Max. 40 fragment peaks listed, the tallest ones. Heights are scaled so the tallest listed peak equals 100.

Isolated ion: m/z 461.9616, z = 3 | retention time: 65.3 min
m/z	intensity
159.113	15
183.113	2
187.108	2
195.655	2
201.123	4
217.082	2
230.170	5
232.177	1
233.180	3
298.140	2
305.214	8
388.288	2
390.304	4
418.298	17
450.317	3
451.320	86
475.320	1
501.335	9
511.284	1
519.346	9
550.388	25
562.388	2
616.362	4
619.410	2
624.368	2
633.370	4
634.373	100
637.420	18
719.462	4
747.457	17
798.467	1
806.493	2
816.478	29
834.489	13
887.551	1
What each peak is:
| m/z | ion |
|---|---|
| 451.320 | y1 |
| 550.388 | y2 |
| 637.420 | y3 |
| 418.298 | b1 |
| 519.346 | b2 |
| 634.373 | b3 |
| 747.457 | b4 |
| 834.489 | b5 |
| 619.410 | y3-18 |
| 501.335 | b2-18 |
| 616.362 | b3-18 |
| 816.478 | b5-18 |
| 390.304 | a1 |
| 719.462 | a4 |
| 806.493 | a5 |
| 159.113 | internal-SV-28 |
| 183.113 | internal-LS-18 |
| 187.108 | internal-SV |
| 201.123 | internal-LS |
| 217.082 | internal-TD |
| 305.214 | whole tag |
Assignment: (+304.21)-LTDLSVK(+304.21)
Chance of being right: 99%
Lower-ranked matches: none
Calculated mass: 1382.8630 Da | Explained intensity: 93% | Backbone bonds with an ion: 6 of 6 | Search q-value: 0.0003 | Source protein: Tyrosine-protein kinase Fyn (Fyn, Q62844) | Protein's organism: Rattus norvegicus

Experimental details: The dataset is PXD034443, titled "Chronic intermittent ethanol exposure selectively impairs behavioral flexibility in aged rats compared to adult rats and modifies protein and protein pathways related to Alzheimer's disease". This sample is of Rattus norvegicus origin. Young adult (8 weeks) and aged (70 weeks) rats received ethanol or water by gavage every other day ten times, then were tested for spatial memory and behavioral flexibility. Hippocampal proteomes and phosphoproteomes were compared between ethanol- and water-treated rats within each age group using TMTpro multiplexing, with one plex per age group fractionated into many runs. Sample details: material: hippocampus; time: aged (70 weeks old at start); tmt mix: ethanol gavage and water gavage rats; fraction: 11. Enzyme: trypsin. For these measurements the instrument was Q Exactive HF.